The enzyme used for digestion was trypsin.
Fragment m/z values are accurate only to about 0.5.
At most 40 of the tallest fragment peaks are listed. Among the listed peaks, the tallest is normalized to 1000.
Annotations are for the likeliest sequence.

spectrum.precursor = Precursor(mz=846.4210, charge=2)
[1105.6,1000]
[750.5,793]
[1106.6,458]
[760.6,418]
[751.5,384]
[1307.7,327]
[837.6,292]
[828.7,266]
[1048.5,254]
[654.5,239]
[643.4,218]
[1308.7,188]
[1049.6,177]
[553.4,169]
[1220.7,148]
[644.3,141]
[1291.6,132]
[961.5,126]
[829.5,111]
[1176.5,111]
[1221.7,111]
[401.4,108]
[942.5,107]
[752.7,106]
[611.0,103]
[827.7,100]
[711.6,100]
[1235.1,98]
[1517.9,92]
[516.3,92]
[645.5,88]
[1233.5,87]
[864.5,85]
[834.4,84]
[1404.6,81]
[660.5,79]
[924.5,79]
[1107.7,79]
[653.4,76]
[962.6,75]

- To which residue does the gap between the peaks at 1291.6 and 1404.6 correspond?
  The match is leucine or isoleucine (L/I): gap 113.0, residue mass 113.1.

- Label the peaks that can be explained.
  y10 = 1105.6; y6 = 750.5; y10 M+1 = 1106.6; y14^2 = 760.6; y6 M+1 = 751.5; y12 = 1307.7; parent-H2O^2 = 837.6; y9 = 1048.5; y12^2 = 654.5; y12 M+1 = 1308.7; y9 M+1 = 1049.6; y10^2 = 553.4; y11 = 1220.7; b13 = 1291.6; b12 = 1176.5; y11 M+1 = 1221.7; y3 = 401.4; b10 = 942.5; y11^2 = 611.0; b15 = 1517.9; y4 = 516.3; y7 = 864.5; b14 = 1404.6; b10-H2O = 924.5; y5 = 653.4

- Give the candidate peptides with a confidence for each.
  GDVISDGPSNPHDILR (99%)